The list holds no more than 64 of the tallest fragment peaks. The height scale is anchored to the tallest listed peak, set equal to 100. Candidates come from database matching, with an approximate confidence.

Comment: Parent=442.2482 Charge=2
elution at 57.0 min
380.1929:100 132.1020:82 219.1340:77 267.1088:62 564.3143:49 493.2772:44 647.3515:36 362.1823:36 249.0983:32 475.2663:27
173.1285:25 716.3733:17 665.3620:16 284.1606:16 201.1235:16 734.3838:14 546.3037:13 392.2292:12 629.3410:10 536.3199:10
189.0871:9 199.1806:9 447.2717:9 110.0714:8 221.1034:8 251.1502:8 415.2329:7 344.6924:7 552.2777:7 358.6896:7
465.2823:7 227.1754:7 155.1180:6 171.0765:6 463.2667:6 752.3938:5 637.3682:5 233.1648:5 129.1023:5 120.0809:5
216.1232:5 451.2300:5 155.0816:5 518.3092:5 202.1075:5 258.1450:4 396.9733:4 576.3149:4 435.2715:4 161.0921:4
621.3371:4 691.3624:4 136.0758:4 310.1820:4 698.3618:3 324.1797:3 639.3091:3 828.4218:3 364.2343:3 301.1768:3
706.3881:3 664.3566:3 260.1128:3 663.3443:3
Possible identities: {"EHLLATSL": "confident"}
Modified residues: none
Chemical formula: C39H66N10O13
Matched intensity: 75%
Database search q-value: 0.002
Protein: Sialoadhesin (SIGLEC1, Q9BZZ2)
Organism: Homo sapiens
Observed mass: 882.482 Da
Ions assigned:
H immonium 110.0714
y(1) 132.1020
int TS-CO 161.0921
int TS-H2O 171.0765
int TS 189.0871
int LL-CO 199.1806
y(2)-H2O 201.1235
y(2) 219.1340
int LL 227.1754
b(2)-H2O 249.0983
int HL 251.1502
b(2) 267.1088
b(6)-H2O++ 324.1797
b(3)-H2O 362.1823
int HLL 364.2343
b(3) 380.1929
int HLLA 435.2715
a(4) 465.2823
b(4)-H2O 475.2663
b(4) 493.2772
a(5) 536.3199
b(5)-H2O 546.3037
b(5) 564.3143
a(6) 637.3682
b(6)-H2O 647.3515
b(6) 665.3620
b(7)-H2O 734.3838
b(7) 752.3938

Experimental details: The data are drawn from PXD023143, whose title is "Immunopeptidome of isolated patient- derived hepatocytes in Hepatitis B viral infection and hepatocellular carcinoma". The biological source of the sample is Homo sapiens. Conditions of this sample: extract: HLA-I bound peptides (immunoprecipitation). Which protease was used? None; the peptides were measured undigested. Instrument and fragmentation method: Orbitrap Fusion Lumos, HCD.